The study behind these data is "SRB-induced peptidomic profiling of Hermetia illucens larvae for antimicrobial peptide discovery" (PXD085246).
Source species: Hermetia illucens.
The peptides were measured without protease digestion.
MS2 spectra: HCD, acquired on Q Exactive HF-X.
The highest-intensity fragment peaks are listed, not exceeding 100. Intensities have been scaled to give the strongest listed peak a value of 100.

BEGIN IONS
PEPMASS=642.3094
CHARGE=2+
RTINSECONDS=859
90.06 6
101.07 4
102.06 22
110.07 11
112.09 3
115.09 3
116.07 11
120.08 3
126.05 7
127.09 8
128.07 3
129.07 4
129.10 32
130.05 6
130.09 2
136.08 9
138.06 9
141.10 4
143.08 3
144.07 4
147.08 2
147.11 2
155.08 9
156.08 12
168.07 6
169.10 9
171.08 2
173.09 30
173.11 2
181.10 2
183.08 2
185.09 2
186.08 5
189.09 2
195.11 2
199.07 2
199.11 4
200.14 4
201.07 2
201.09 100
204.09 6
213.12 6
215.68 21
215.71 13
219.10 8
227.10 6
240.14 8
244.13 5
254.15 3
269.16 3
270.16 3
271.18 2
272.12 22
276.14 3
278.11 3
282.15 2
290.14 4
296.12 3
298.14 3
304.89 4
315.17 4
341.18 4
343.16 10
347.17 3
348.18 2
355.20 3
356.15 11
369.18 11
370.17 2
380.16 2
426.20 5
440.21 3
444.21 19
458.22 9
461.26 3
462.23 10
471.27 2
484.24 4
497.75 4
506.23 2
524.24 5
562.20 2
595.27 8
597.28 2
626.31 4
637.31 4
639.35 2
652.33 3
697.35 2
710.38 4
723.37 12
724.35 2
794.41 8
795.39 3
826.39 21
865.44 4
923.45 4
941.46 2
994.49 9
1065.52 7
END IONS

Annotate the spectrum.
m/z 90.06: y1
m/z 102.06: imm. E
m/z 173.09: a2
m/z 183.08: b2-H2O
m/z 201.09: b2
m/z 219.10: y2
m/z 240.14: PAA internal
m/z 244.13: a3
m/z 271.18: AAK internal
m/z 272.12: b3
m/z 290.14: y3
m/z 298.14: EPA internal
m/z 315.17: a4
m/z 343.16: b4
m/z 355.20: KPE internal
m/z 356.15: PEE internal
m/z 369.18: EPAA internal
m/z 440.21: y5-H2O
m/z 458.22: y5
m/z 462.23: b9++
m/z 471.27: b5
m/z 484.24: KPEE internal
m/z 497.75: b10++
m/z 524.24: PEEPA internal
m/z 595.27: PEEPAA internal
m/z 697.35: b7
m/z 826.39: b8
m/z 923.45: b9
m/z 941.46: y9
m/z 994.49: b10
m/z 1065.52: b11

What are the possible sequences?
#1 AEAAKPEEPAAEA	99%